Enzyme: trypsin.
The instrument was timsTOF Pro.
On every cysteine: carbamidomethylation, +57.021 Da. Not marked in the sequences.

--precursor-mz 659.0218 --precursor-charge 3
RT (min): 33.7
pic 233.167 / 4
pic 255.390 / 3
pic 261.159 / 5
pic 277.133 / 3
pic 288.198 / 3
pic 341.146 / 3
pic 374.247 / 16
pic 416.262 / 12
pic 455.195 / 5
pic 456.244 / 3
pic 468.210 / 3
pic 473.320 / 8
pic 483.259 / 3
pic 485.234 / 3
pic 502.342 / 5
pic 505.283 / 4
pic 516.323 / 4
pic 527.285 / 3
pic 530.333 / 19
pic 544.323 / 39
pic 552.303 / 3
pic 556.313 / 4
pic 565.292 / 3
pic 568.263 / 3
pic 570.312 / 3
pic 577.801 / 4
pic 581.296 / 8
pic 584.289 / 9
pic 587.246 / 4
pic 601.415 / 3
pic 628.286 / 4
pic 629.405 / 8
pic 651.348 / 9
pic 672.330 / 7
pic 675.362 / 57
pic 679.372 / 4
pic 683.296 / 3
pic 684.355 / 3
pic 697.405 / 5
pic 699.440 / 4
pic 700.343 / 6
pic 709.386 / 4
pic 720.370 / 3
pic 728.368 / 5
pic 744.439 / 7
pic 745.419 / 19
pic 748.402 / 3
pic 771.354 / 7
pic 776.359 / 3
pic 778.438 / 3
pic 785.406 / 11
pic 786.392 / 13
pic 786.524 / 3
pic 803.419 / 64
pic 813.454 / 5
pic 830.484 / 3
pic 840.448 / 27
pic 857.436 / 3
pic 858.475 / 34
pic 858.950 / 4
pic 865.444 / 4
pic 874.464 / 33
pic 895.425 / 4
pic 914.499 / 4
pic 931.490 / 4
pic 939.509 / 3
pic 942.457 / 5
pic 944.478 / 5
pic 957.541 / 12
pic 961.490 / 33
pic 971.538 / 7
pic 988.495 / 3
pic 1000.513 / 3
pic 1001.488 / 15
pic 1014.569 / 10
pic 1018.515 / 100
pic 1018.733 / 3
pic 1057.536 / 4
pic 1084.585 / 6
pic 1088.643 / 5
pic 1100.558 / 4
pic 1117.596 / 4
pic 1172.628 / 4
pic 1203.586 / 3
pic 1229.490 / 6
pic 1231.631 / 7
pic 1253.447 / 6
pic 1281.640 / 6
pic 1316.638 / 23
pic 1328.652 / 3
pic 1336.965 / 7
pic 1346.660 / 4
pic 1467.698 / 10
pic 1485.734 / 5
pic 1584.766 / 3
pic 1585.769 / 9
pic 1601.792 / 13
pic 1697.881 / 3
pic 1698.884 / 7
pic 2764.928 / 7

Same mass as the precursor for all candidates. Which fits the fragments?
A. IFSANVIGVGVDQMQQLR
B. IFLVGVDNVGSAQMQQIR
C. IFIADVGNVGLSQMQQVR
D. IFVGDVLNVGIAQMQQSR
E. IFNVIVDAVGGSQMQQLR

Best fit: B

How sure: secure, 99%
Peak annotations:
a2: 233.17
b2: 261.16
y2: 288.20
b3: 374.25
y3: 416.26
b4: 473.32
a5: 502.34
y4-NH3: 527.29
b5: 530.33
y4: 544.32
b6: 629.41
y5: 675.36
b7: 744.44
y6-NH3: 786.39
y6: 803.42
a8: 830.48
b8-H2O: 840.45
y7-NH3: 857.44
b8: 858.48
y7: 874.46
y17++: 931.49
y8-NH3: 944.48
b9: 957.54
y8: 961.49
y9-H2O: 1000.51
y9-NH3: 1001.49
b10: 1014.57
y9: 1018.52
b11-NH3: 1084.59
y10-NH3: 1100.56
y10: 1117.60
b12: 1172.63
y11: 1231.63
y12-H2O: 1328.65
y12: 1346.66
y14-NH3: 1485.73
y15-NH3: 1584.77
y15: 1601.79
y16-NH3: 1697.88